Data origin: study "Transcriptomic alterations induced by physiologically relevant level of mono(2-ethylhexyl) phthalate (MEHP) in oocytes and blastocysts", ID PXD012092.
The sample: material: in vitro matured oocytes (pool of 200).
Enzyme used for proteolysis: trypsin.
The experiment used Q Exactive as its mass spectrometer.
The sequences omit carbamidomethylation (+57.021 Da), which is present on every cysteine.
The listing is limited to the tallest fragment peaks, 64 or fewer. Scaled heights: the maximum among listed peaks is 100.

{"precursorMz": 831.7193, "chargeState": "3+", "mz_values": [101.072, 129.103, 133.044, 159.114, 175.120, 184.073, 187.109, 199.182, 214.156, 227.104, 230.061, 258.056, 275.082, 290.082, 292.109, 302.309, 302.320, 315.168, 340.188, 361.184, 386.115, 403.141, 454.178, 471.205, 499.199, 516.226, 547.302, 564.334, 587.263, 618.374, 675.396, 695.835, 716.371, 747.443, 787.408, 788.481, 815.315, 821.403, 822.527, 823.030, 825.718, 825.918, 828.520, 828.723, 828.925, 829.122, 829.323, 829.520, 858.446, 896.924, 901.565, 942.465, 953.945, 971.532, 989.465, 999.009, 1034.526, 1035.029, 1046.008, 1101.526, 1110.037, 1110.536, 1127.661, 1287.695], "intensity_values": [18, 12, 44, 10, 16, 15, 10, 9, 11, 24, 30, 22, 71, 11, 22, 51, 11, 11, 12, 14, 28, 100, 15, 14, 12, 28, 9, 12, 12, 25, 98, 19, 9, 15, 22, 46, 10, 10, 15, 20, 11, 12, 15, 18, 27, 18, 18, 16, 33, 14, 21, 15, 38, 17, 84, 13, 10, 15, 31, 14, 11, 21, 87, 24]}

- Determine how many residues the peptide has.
  Its length is 21 residues.

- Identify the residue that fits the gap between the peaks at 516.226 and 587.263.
  Between the peaks lies a gap of 71.037, matching alanine (A), for which the residue mass is 71.037.

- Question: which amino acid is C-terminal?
  Lysine, written K.

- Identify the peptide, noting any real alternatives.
  1. CNQIANESCECPELLGPAFRK (confident, 99%)

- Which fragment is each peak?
  618.374  y5
675.396  y6 +G
788.481  y7 +L
901.565  y8 +L
1127.661  y10 +PE
564.334  y10^2
1287.695  y11 +C
896.924  y15^2
953.945  y16^2 +N
989.465  y17^2 +A
1046.008  y18^2 +I
1110.037  y19^2 +Q
275.082  b2 +CN
403.141  b3 +Q
516.226  b4 +I
587.263  b5 +A
129.103  y1-18
1101.526  y19-17^2
258.056  b2-17
386.115  b3-17
499.199  b4-17
133.044  a1
825.718  precursor-18^3
227.104  PE internal
290.082  CE internal
340.188  PEL internal
101.072  Imm-Q
1110.536  y19^2+i